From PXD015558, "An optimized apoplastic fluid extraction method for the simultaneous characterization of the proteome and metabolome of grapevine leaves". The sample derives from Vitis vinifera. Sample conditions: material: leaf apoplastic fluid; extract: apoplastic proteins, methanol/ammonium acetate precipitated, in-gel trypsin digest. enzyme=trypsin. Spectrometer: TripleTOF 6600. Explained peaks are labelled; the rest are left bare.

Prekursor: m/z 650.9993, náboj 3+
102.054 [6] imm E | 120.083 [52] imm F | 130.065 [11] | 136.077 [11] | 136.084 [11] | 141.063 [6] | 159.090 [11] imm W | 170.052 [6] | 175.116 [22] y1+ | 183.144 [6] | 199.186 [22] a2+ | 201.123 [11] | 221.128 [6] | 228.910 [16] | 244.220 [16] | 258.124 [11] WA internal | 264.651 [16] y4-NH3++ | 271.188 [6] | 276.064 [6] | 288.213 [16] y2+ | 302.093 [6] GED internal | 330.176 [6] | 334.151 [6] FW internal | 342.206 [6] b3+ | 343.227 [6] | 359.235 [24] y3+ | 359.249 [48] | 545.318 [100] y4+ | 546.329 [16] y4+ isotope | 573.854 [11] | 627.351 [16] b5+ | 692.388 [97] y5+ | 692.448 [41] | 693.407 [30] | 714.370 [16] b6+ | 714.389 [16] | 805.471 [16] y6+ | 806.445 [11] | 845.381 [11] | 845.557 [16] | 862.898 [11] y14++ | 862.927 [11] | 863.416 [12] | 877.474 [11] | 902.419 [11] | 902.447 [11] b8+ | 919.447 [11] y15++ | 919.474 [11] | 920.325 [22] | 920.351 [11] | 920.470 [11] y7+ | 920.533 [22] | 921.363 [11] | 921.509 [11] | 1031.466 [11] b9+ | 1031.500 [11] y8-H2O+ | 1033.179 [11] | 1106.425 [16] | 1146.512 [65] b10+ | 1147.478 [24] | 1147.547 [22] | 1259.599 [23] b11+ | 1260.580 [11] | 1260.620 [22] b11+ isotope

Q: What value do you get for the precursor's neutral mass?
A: The value is 1949.976 Da, the product of (m/z − 1.00728) and 3.

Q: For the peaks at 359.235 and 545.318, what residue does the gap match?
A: The match is tryptophan (W): gap 186.083, residue mass 186.079.

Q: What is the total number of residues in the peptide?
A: Its length is 16 residues.

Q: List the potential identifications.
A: ILDRESMGEDLFWAIR
ID confidence: 0.99

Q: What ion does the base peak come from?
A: The ion at m/z 545.318 is y4+, corresponding to the last 4 residues (WAIR), charge 1+.

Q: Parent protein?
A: FAD-binding PCMH-type domain-containing protein (VIT_10s0003g05470, F6HM04), residues 213 to 228; number of other genes with the same peptide: 11.